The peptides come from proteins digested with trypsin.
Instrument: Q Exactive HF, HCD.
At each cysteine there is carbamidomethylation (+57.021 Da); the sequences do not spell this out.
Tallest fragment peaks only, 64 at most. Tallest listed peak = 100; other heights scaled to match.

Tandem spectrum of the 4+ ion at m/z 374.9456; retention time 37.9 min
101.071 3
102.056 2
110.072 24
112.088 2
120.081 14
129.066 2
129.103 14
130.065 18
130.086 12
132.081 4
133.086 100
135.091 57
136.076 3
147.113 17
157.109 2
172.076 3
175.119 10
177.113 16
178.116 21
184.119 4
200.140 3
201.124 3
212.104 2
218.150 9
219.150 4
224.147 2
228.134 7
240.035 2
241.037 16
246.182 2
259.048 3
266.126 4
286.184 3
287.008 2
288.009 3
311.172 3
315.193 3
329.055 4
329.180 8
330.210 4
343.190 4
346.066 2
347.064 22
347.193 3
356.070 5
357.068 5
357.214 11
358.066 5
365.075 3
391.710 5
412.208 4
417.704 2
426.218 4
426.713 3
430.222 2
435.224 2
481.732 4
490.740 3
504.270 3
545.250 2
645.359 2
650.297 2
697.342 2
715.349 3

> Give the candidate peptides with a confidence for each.
  RWSDGLHQAVEAK: 95%

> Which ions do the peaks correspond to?
101.071 immonium Q | 102.056 immonium E | 110.072 immonium H | 112.088 immonium R-17 | 129.103 y1-18 | 130.086 y1-17 | 147.113 y1 | 200.140 y2-18 | 201.124 y2-17 | 218.150 y2 | 315.193 a2 | 329.180 y3-18 | 343.190 b2 | 347.193 y3 | 391.710 y7^2 | 412.208 b3-18 | 417.704 b7-18^2 | 426.713 b7^2 | 430.222 b3 | 481.732 b8-18^2 | 490.740 b8^2 | 545.250 b4 | 645.359 y6 | 697.342 b6-18 | 715.349 b6

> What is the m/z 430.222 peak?
The peak at m/z 430.222 comes from b3, that is, the first 3 residues (RWS), charge 1+.

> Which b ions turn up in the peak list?
b2, b3, b4, b6, b7 and b8.

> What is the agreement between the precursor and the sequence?
The calculated m/z comes out at 374.9456, for an error of +0.1 ppm.